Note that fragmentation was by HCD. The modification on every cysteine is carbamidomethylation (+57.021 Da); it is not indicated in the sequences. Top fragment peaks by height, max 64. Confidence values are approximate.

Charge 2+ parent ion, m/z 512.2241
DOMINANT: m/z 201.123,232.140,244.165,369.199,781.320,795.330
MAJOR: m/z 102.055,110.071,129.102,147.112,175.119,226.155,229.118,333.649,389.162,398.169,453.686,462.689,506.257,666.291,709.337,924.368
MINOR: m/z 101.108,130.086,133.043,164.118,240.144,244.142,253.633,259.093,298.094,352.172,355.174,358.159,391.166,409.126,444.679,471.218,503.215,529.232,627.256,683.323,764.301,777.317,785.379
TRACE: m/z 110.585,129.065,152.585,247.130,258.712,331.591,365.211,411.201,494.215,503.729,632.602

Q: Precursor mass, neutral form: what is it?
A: The expression (m/z − 1.00728) × 2 evaluates to 1022.434 Da.

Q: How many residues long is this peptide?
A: Peptide length = 8 residues.

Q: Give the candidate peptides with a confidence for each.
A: VEECHHGR
Match probability: 99%
Other possibilities: none in contention

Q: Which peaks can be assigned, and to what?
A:
  795.330 y(6)
  201.123 a(2)
  369.199 y(3)
  232.140 y(2)
  229.118 b(2)
  666.291 y(5)
  453.686 y(7)-18(2+)
  110.071 imm H
  506.257 y(4)
  398.169 y(6)(2+)
  462.689 y(7)(2+)
  389.162 y(6)-18(2+)
  175.119 y(1)
  333.649 y(5)(2+)
  102.055 imm E
  924.368 y(7)
  133.043 imm C(cam)
  253.633 y(4)(2+)
  358.159 b(3)
  352.172 y(3)-17
  777.317 y(6)-18
  298.094 internal-CH
  259.093 internal-EE
  503.215 parent-18(2+)

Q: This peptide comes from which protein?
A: Protein ITPRID2 (ITPRID2, P28290), residues 820 to 827.